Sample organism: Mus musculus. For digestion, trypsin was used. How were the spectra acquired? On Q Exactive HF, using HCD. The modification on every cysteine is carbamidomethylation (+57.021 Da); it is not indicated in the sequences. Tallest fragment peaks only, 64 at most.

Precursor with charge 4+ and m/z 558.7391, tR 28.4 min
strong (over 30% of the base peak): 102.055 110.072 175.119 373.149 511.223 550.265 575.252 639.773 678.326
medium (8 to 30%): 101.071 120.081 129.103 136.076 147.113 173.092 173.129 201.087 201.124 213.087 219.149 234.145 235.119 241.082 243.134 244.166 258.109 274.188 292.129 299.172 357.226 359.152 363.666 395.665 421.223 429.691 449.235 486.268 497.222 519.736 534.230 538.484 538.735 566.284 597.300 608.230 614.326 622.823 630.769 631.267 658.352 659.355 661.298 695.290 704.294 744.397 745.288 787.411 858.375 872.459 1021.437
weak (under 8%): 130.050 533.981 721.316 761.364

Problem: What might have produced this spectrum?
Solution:
1) HPEEDHLYQEEM(ox)QEM(ox)VR (prob. 99%)

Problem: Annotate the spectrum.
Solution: 175.119: y1 | 274.188: y2 | 421.223: y3 | 550.265: y4 | 678.326: y5 | 235.119: b2 | 608.230: b5 | 745.288: b6 | 373.149: b6(2+) | 858.375: b7 | 429.691: b7(2+) | 1021.437: b8 | 511.223: b8(2+) | 575.252: b9(2+) | 639.773: b10(2+) | 704.294: b11(2+) | 357.226: y3-CH4SO | 486.268: y4-CH4SO | 614.326: y5-CH4SO | 661.298: y5-NH3 | 761.364: y6-CH4SO | 630.769: b10-H2O(2+) | 695.290: b11-H2O(2+) | 258.109: int QE | 292.129: int YQ | 721.316: int PEEDHL | 101.071: imm Q | 102.055: imm E | 110.072: imm H | 136.076: imm Y | 631.267: b10-H2O(2+) iso1

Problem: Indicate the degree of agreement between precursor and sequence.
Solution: The m/z calculates to 558.7388, so the error is +0.6 ppm.

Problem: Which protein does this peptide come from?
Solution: Nitric oxide synthase, inducible (Nos2, P29477), residues 1012 to 1028.